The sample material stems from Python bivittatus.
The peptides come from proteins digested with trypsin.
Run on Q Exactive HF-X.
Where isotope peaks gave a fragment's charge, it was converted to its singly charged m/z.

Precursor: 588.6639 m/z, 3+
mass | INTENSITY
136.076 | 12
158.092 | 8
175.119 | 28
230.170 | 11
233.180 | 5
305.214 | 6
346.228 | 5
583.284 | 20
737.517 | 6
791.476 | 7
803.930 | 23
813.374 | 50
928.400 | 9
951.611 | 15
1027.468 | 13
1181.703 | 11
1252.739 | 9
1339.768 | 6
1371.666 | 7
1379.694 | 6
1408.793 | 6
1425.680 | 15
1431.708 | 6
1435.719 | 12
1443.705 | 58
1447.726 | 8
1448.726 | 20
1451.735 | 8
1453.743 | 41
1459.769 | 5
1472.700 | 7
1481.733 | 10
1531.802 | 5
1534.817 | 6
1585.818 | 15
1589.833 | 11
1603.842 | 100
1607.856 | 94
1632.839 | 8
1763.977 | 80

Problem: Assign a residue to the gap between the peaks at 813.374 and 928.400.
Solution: Observed 115.026, residue mass 115.027, matched to aspartate (D).

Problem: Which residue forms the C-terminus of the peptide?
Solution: It is arginine (R).

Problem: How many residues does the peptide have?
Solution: 10 residues in total.

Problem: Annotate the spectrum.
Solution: 175.119 y1 | 583.284 y5 | 813.374 y7 | 928.400 y8 | 1027.468 y9 | 737.517 b1 | 951.611 b3 | 1181.703 b5 | 1252.739 b6 | 1339.768 b7 | 158.092 y1-NH3 | 1408.793 b8-H2O | 1763.977 precursor | 136.076 immonium Y | 305.214 cleaved tag

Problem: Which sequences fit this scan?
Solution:
* (+304.21)-K(+304.21)VDTEASSYR (prob. 99%)

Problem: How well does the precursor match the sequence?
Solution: The calculated m/z equals 588.6643; accordingly, the error equals -0.7 ppm.

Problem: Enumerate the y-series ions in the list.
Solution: y1, y5, y7, y8 and y9.